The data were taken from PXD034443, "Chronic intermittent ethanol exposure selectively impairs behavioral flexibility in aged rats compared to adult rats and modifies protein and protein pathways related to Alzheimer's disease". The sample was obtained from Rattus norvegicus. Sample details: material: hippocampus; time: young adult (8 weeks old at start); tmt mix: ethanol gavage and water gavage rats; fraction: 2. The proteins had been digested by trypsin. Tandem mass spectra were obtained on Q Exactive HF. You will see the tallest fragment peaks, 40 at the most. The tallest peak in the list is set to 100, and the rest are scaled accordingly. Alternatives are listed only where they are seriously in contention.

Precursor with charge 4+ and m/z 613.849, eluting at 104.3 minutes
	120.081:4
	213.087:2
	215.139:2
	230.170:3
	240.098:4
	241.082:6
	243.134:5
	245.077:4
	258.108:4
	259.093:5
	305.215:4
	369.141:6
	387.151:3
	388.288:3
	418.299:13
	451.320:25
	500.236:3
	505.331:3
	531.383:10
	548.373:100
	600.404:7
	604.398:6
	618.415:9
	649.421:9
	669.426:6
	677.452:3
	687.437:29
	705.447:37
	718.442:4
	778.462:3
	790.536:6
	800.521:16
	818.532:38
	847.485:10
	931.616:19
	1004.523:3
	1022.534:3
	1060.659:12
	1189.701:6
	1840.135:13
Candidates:
- [TMTpro]-LLSSILEEQLDEETPK[TMTpro]: 0.99
PTMs: a TMTpro tag on the N-terminus and a TMTpro tag on K16; Calculated monoisotopic mass: 2451.3605 Da; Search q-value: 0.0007; Protein: Sacsin (Sacs, D4A1D3); Position in protein: 3983-3998; Protein's organism: Rattus norvegicus; Precursor neutral mass: 2451.367 Da; Residues the ladder does not order: Q9-L10, D11-E12
Peaks accounted for:
y(2): 548.373
b(5): 818.532
b(4): 705.447
b(4)-H2O: 687.437
y(1): 451.320
b(6): 931.616
b(5)-H2O: 800.521
b(1): 418.299
b(7): 1060.659
b(2): 531.383
b(3): 618.415
y(3): 649.421
b(3)-H2O: 600.404
int. EEQ-H2O: 369.141
a(5): 790.536
b(8): 1189.701
int. EE-H2O: 241.082
int. LE: 243.134
int. EE: 259.093
int. DE: 245.077
int. EQ: 258.108
tag ion: 305.215
int. EQ-H2O: 240.098
int. EEQ: 387.151
y(6): 1022.534
y(6)-H2O: 1004.523
y(4): 778.462
int. LEEQ: 500.236
a(4): 677.452
int. LE-CO: 215.139